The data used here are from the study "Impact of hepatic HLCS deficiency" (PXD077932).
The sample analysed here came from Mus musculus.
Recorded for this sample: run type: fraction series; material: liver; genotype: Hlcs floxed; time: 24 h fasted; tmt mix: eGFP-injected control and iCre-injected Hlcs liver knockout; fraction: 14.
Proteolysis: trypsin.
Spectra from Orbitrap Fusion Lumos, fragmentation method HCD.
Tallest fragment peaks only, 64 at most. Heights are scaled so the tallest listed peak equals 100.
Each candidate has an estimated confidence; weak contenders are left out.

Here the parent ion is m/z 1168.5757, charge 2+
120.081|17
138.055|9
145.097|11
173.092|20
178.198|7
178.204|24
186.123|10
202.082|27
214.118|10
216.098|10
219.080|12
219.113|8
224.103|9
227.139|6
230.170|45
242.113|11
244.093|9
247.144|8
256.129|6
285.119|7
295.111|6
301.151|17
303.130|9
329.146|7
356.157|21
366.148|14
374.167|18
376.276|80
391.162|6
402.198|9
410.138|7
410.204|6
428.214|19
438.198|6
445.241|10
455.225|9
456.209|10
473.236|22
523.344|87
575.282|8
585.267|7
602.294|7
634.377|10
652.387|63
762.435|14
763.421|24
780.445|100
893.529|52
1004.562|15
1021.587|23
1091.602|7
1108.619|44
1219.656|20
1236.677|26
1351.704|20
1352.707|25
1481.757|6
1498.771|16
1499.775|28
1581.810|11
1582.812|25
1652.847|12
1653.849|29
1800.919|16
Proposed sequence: ATSNVFAM[Oxidation]FDQSQIQEFK[TMT6plex] (firm, 99%)
Chemical formula: C101[13C]4H159N24[15N]O33S; Error: +0.5 ppm; Explained intensity: 85%; Bond coverage: 13 of 17; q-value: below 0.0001; Stretches of unproven order: A1-T2, S3-N4, F6-M8
Fragment ions: 120.08 immonium F | 145.10 a(2) | 173.09 b(2) | 186.12 int(NV-CO) | 202.08 int(SN) | 214.12 int(NV) | 216.10 int(QS) | 219.08 int(AM[Oxidation]) | 219.11 int(FA) | 230.17 cleaved tag | 242.11 b(3)-H2O | 244.09 int(DQ) | 247.14 int(VF) | 285.12 int(TSN-H2O) | 295.11 int(M[Oxidation]F) | 301.15 int(SNV) | 303.13 int(TSN) | 356.16 b(4)-H2O | 366.15 int(FAM[Oxidation]) | 374.17 b(4) | 376.28 y(1) | 391.16 int(FDQ) | 402.20 int(TSNV) | 410.14 int(M[Oxidation]FD) | 445.24 a(5) | 455.23 b(5)-H2O | 456.21 b(5)-NH3 | 473.24 b(5) | 523.34 y(2) | 602.29 b(6)-H2O | 634.38 y(3)-H2O | 652.39 y(3) | 762.44 y(4)-H2O | 763.42 y(4)-NH3 | 780.45 y(4) | 893.53 y(5) | 1004.56 y(6)-NH3 | 1021.59 y(6) | 1091.60 y(7)-NH3 | 1108.62 y(7) | 1219.66 y(8)-NH3 | 1236.68 y(8) | 1351.70 y(9) | 1352.71 y(9)+i | 1481.76 y(10)-NH3 | 1498.77 y(10) | 1499.78 y(10)+i | 1581.81 y(11)-CH4SO | 1652.85 y(12)-CH4SO